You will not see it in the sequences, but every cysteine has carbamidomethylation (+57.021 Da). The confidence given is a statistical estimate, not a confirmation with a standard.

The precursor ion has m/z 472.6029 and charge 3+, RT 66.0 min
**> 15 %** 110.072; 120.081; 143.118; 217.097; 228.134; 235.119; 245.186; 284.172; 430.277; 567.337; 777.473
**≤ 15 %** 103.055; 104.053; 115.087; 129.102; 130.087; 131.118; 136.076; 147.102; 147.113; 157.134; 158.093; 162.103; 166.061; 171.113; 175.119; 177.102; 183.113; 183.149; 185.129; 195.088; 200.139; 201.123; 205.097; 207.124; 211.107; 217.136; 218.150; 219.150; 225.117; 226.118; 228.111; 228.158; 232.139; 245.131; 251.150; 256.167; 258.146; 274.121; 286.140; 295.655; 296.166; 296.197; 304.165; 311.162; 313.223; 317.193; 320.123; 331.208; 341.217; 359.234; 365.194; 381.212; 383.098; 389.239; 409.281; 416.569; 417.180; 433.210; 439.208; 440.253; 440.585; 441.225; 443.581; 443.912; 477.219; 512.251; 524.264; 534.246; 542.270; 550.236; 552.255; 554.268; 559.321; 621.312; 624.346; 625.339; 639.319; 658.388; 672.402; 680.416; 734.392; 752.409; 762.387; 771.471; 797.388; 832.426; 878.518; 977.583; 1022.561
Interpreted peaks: 110.072 Imm-H | 120.081 Imm-F | 158.093 y1-NH3 | 175.119 y1 | 207.124 a2 | 235.119 b2 | 256.167 internal LAA | 284.172 y5 2+ | 304.165 internal GFV | 311.162 b6-H2O 2+ | 317.193 y3 | 389.239 y7 2+ | 430.277 y4 | 439.208 b4 | 440.253 y12 3+ | 440.585 y12 3+ M+1 | 441.225 internal HGFV | 567.337 y5 | 621.312 b6-H2O | 639.319 b6 | 680.416 y6 | 777.473 y7 | 878.518 y8 | 977.583 y9
Sequence: PHGFVTPLHLAAR [0.99]
Chemical formula: C66H102N20O15 | Calculated monoisotopic mass: 1414.7834 Da | Error: +2.5 ppm | Explained intensity: 38% | Backbone bonds with an ion: 10 of 12 | Precursor neutral mass: 1414.787 Da | Residues the ladder does not order: G3-F4

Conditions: The specimen is from Chlamydomonas reinhardtii. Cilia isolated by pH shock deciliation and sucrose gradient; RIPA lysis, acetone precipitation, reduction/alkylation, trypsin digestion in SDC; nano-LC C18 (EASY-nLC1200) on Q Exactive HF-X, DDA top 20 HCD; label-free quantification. Recorded for this sample: strain: 21gr (CC-1690, mt+); genotype: wild type; material: cilia. Proteins were digested with trypsin. Fragment ions were generated by HCD.